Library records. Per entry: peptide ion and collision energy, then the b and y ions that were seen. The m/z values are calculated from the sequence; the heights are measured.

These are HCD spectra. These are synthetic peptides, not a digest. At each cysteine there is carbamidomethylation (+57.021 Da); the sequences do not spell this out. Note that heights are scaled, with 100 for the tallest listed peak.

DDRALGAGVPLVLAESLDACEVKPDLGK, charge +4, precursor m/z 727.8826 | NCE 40
147.113/14.3 y1
204.134/34.8 y2
286.145/1.6 b5^2+
314.656/0.9 b6^2+
317.218/46.2 y3
350.175/1.8 b7^2+
378.685/5.9 b8^2+
387.162/5.5 b3
428.220/11.5 b9^2+
432.245/7.6 y4
458.199/2.9 b4
476.746/16.7 b10^2+
523.271/5.3 y9^2+
529.298/99.4 y5
533.288/6.0 b11^2+
558.790/9.4 y10^2+
571.283/6.1 b5
582.822/1.6 b12^2+
616.303/9.3 y11^2+
628.305/7.5 b6
657.393/37.7 y6
672.845/6.0 y12^2+
699.342/9.2 b7
716.361/9.2 y13^2+
718.389/1.1 y20^3+
756.363/100.0 b8
780.882/4.6 y14^2+
816.401/10.7 y15^2+
855.432/95.4 b9
872.943/4.6 y16^2+
885.504/18.7 y8
922.477/3.1 y17^2+
952.485/1.7 b10
1027.546/1.4 y19^2+
1045.535/13.9 y9
1065.569/23.5 b11
1116.572/13.3 y10
1164.637/9.6 b12
1231.599/15.6 y11
1344.683/4.9 y12
1431.715/4.9 y13
1560.757/2.7 y14
1631.795/2.8 y15
1744.879/1.1 y16

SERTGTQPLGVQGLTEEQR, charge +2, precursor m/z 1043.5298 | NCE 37
175.119/60.4 y1
217.082/23.0 b2
303.178/100.0 y2
373.183/35.1 b3
432.220/29.7 y3
662.310/12.9 y5
760.358/42.1 b7
832.416/26.9 y7
935.492/20.3 y17^2+
1027.517/18.8 b10
1116.564/36.0 y10
1326.701/78.8 y12

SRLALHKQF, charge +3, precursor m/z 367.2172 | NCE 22
166.086/39.9 y1
214.634/2.5 b4^2+
244.140/3.6 b2
271.176/1.4 b5^2+
280.153/33.9 y4^2+
294.145/5.0 y2
336.695/5.5 y5^2+
339.706/15.8 b6^2+
357.224/13.0 b3
372.214/1.3 y6^2+
403.753/60.9 b7^2+
422.240/24.2 y3
428.262/56.8 b4
428.756/4.2 y7^2+
467.783/100.0 b8^2+
541.346/44.4 b5
559.299/31.8 y4
672.383/2.8 y5
678.405/11.1 b6
806.500/3.3 b7

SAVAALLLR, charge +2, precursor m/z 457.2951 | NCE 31
159.076/32.4 b2
175.119/10.0 y1
258.145/23.4 b3
288.203/5.4 y2
329.182/10.5 b4
400.219/3.6 b5
401.287/12.6 y3
514.371/23.9 y4
585.408/52.8 y5
656.445/100.0 y6
755.514/35.3 y7

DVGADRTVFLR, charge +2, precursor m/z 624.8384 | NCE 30
175.119/16.9 y1
215.103/4.7 b2
272.124/3.5 b3
288.203/1.2 y2
343.161/1.4 b4
396.248/23.6 y6^2+
435.271/2.3 y3
453.761/0.4 y7^2+
517.791/4.7 y9^2+
534.340/1.4 y4
537.783/0.4 b10^2+
567.325/100.0 y10^2+
614.289/0.5 b6
635.388/3.9 y5
814.405/3.5 b8
961.474/7.0 b9
977.553/0.4 y8
1074.558/9.7 b10

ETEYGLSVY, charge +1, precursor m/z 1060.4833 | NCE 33
182.081/29.0 y1
231.098/100.0 b2
281.150/29.8 y2
360.140/83.1 b3
368.182/11.4 y3
523.203/10.5 b4
580.225/42.6 b5
693.309/21.5 b6
780.341/8.7 b7

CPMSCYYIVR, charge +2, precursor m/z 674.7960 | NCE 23
175.119/11.7 y1
274.187/16.0 y2
389.131/65.3 b3
550.335/19.0 y4
594.781/98.4 y9^2+
713.398/25.5 y5
873.429/54.8 y6
960.461/100.0 y7
1091.501/71.7 y8

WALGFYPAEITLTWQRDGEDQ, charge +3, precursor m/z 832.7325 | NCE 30
147.076/100.0 y1
258.124/60.4 b2
262.103/37.7 y2
575.298/25.8 b5
719.295/30.4 y6
738.361/35.3 b6
847.354/65.0 y7
1033.433/87.8 y8
1035.493/23.7 b9
1134.481/64.7 y9
1247.565/27.5 y10
1348.613/32.8 y11

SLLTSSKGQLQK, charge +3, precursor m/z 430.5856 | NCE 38
147.113/100.0 y1
201.123/89.7 b2
275.171/23.7 y2
351.219/6.8 y6^2+
388.255/27.4 y3
394.735/15.0 y7^2+
438.251/26.4 y8^2+
488.775/35.5 y9^2+
516.314/6.4 y4
545.317/5.4 y10^2+
573.336/87.0 y5
788.462/43.9 y7
875.495/48.0 y8
976.542/16.9 y9

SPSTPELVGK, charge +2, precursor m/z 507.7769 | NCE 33
147.113/8.3 y1
185.092/62.7 b2
204.134/36.7 y2
272.124/10.2 b3
303.203/22.6 y3
321.695/25.3 y6^2+
372.219/2.6 y7^2+
373.172/5.9 b4
416.287/17.5 y4
464.261/57.7 y9^2+
545.329/5.8 y5
642.382/100.0 y6
712.351/1.8 b7
743.430/25.1 y7
811.420/0.8 b8
830.462/58.3 y8
927.515/2.9 y9

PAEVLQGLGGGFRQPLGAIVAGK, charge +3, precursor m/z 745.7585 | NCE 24
147.113/7.7 y1
169.097/44.2 b2
204.134/12.5 y2
244.166/3.2 y5^2+
275.171/14.3 y3
298.140/64.6 b3
374.240/6.6 y4
397.208/64.1 b4
510.292/36.4 b5
628.877/3.1 y12^2+
638.351/34.4 b6
641.849/5.0 b13^2+
685.899/15.5 y14^2+
695.372/9.1 b7
705.878/14.9 b14^2+
714.410/59.1 y15^2+
770.952/16.3 y16^2+
799.462/100.0 y17^2+
808.456/11.5 b8
810.946/8.1 b16^2+
825.519/6.8 y9
839.457/4.6 b17^2+
863.492/93.6 y18^2+
874.976/7.1 b18^2+
920.034/90.8 y19^2+
969.568/39.1 y20^2+
1034.089/50.0 y21^2+
1069.608/18.1 y22^2+

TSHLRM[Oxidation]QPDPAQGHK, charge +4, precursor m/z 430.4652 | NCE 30
147.113/7.4 y1
189.087/2.5 b2
284.172/6.3 y2
319.174/36.5 y6^2+
326.146/4.4 b3
341.193/15.0 y3
361.506/14.4 b9^3+
435.716/29.8 b7^2+
469.252/28.3 y4
510.925/8.9 y13^3+
540.289/15.1 y5
541.756/100.0 b9^2+
590.282/8.8 b10^2+
625.801/8.0 b11^2+
637.342/17.0 y6

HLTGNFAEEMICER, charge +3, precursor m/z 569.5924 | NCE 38
175.119/71.2 y1
251.150/60.4 b2
304.162/16.2 y2
352.198/5.9 b3
409.219/7.2 b4
464.192/78.7 y3
523.262/100.0 b5
577.276/72.5 y4
670.331/76.7 b6
708.317/64.5 y5
741.368/23.5 b7
837.359/44.4 y6
870.410/20.2 b8
966.402/65.6 y7
999.453/12.5 b9